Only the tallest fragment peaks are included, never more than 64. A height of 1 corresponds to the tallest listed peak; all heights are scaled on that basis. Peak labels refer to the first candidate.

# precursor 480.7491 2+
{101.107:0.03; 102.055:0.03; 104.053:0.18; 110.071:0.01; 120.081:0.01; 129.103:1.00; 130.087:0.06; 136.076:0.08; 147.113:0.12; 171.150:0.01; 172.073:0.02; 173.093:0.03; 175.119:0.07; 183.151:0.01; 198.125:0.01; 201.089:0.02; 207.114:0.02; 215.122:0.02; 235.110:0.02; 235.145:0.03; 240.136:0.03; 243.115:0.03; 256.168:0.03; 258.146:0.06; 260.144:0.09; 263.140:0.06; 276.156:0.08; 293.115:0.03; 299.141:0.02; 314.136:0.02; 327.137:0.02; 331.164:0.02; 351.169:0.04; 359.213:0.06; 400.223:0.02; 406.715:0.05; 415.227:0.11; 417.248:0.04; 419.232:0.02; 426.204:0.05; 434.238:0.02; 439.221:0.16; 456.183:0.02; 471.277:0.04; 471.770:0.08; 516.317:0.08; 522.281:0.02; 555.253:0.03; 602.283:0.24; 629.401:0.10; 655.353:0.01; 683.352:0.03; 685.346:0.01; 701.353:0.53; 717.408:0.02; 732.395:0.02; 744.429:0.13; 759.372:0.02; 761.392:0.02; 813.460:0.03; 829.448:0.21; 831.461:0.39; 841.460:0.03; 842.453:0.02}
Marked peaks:
y1 +K: 147.113
y2 +E: 276.156
y3 +Y: 439.221
y4 +Y: 602.283
y5 +V: 701.353
y6 +K: 829.448
y6^2: 415.227
b2 +MK: 260.144
b3 +V: 359.213
b4 +Y: 522.281
b5 +Y: 685.346
y1-18: 129.103
y1-17: 130.087
y2-18: 258.146
y6-17^2: 406.715
b2-17: 243.115
int(VY-28): 235.145
int(VY): 263.140
int(YE): 293.115
int(YY-28): 299.141
int(YY): 327.137
int(VYY): 426.204
immonium K: 101.107
immonium E: 102.055
immonium M: 104.053
immonium Y: 136.076
Peptide call: MKVYYEK
Estimated confidence: 99%
Elemental formula: C45H69N9O12S
Calculated mass: 959.4786 Da
Precursor error: +5.2 ppm
Matched intensity: 68%
Backbone bonds with an ion: 6 of 6
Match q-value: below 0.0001
From protein: Ketol-acid reductoisomerase (NADP(+)) (ilvC, Q72CA6)
Residues: 1-7
Taxon: Nitratidesulfovibrio vulgaris
Precursor neutral mass: 959.484 Da
Likely also present: KSDIVLER (2+, m/z 480.28): y1 175.119, b3 331.164, y3 417.248, y4 516.317, y5 629.401, y6 744.429, y7 831.461

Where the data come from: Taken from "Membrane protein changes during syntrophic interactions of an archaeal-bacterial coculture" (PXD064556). The study covers Nitratidesulfovibrio vulgaris str. Hildenborough and Methanococcus maripaludis S2. Sample details: material: whole cells; medium: CCMA medium, anaerobic, 37 °C; time: stationary phase. Protease used: trypsin. Instrument: Orbitrap Exploris 480, HCD.